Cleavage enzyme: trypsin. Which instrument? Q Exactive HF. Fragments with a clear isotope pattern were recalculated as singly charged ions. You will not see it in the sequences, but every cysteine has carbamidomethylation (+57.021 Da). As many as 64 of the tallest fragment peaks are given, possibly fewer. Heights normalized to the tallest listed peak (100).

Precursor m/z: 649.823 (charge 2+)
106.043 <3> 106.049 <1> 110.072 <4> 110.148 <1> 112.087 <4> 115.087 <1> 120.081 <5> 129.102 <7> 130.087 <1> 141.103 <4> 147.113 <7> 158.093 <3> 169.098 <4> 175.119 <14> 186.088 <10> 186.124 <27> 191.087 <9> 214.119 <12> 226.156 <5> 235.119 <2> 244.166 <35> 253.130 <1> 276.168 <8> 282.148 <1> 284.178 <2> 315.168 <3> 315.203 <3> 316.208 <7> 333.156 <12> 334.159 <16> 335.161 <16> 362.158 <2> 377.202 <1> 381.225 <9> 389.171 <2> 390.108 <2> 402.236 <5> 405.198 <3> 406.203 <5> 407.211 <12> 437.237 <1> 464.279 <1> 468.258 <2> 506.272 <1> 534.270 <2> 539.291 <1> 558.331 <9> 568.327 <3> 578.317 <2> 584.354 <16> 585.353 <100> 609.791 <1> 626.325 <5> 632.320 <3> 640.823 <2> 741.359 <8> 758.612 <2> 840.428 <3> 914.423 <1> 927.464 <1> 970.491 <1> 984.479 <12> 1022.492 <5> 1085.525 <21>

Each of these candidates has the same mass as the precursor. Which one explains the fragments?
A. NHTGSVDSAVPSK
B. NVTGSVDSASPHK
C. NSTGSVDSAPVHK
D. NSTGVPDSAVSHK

The peptide is NVTGSVDSASPHK (B).

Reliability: firm
Fragment ions:
* 147.113 = y(1) +K
* 381.225 = y(3) +PH
* 468.258 = y(4) +S
* 539.291 = y(5) +A
* 626.325 = y(6) +S
* 741.359 = y(7) +D
* 840.428 = y(8) +V
* 927.464 = y(9) +S
* 984.479 = y(10) +G
* 1085.525 = y(11) +T
* 214.119 = b(2) +NV
* 315.168 = b(3) +T
* 129.102 = y(1)-H2O
* 130.087 = y(1)-NH3
* 186.124 = a(2)
* 640.823 = parent-H2O^2
* 110.072 = imm. H